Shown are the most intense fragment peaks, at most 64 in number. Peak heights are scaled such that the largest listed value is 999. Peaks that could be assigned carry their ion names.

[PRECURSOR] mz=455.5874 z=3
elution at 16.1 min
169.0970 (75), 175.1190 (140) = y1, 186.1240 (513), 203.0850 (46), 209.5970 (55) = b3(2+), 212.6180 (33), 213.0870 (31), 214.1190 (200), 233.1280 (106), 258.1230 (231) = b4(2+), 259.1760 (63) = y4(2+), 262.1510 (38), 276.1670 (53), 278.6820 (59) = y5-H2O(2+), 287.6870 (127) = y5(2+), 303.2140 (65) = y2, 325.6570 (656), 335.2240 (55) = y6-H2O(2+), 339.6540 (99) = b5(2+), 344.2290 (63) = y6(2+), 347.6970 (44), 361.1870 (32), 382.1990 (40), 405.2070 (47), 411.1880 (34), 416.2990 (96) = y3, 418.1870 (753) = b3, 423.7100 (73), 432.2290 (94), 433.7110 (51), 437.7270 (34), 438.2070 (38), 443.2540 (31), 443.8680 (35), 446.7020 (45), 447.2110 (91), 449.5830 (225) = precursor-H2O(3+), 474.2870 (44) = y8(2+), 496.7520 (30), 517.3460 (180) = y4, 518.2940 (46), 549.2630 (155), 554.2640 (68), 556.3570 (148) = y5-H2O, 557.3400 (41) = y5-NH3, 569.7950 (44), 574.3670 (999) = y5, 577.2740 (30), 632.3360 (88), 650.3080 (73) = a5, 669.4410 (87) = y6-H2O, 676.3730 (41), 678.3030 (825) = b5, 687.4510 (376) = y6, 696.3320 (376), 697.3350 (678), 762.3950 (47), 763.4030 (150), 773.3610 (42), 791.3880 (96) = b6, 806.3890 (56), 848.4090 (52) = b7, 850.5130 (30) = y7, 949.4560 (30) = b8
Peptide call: RTC[Carbamidomethyl]PYLGTIKR
How sure: secure, 99%
Mass error: +0.7 ppm
Intensity explained: 54%
Source protein: Ubiquitin specific protease 39 isoform 2, putative (TGME49_294360, A0A125YRG5)
Precursor neutral mass: 1363.740 Da
Order not fixed by the main ion series: R1-C3

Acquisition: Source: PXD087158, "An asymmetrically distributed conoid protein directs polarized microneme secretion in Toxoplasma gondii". The sample material stems from Toxoplasma gondii ME49. Proximity-labelling proteomics in Toxoplasma gondii to map protein neighbourhoods of the inner conoid. CF5-TurboID samples were compared with cytosolic TurboID controls, and N- and C-terminal ICAT TurboID fusions were compared with matching controls, with two to three biological replicates each. Conditions of this sample: extract: streptavidin enrichment of biotinylated proteins, in-gel tryptic digest. Proteolysis was carried out with trypsin.